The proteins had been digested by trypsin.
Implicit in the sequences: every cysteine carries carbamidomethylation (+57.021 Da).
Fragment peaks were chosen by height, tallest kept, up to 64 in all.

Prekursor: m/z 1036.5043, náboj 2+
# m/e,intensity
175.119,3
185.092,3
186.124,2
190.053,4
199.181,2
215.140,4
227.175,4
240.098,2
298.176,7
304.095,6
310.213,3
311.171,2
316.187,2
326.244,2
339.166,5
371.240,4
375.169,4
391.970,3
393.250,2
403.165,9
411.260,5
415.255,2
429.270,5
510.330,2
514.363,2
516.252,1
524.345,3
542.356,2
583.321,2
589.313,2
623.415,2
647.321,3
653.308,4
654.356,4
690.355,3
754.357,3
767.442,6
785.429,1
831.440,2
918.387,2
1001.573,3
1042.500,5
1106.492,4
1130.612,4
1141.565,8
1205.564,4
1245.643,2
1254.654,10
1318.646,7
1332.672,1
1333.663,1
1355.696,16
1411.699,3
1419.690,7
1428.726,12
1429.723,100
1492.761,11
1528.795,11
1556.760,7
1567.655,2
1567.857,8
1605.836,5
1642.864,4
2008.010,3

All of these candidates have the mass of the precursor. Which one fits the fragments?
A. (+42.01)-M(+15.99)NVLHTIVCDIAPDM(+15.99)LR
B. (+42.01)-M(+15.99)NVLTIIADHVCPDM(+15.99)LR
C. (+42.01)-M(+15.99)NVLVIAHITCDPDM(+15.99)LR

(+42.01)-M(+15.99)NVLHTIVCDIAPDM(+15.99)LR, listed as A. b and y ions with a match: 14 for A, 7 for B and 7 for C.

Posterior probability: 99%
Peak identities: 1355.696: y(12)-CH4SO; 1492.761: y(13)-CH4SO; 1254.654: y(11)-CH4SO; 403.165: b(3); 1141.565: y(10)-CH4SO; 1556.760: y(13); 1419.690: y(12); 1318.646: y(11); 304.095: b(2); 767.442: y(7)-CH4SO; 1605.836: y(14)-CH4SO; 1042.500: y(9)-CH4SO; 339.166: b(3)-CH4SO; 375.169: a(3); 190.053: b(1); 1106.492: y(9); 1205.564: y(10); 371.240: y(3)-CH4SO; 653.308: b(5); 654.356: y(6)-CH4SO; 175.119: y(1); 754.357: b(6); 690.355: b(6)-CH4SO; 647.321: y(5); 831.440: y(7); 589.313: b(5)-CH4SO; 240.098: b(2)-CH4SO; 583.321: y(5)-CH4SO; 516.252: b(4)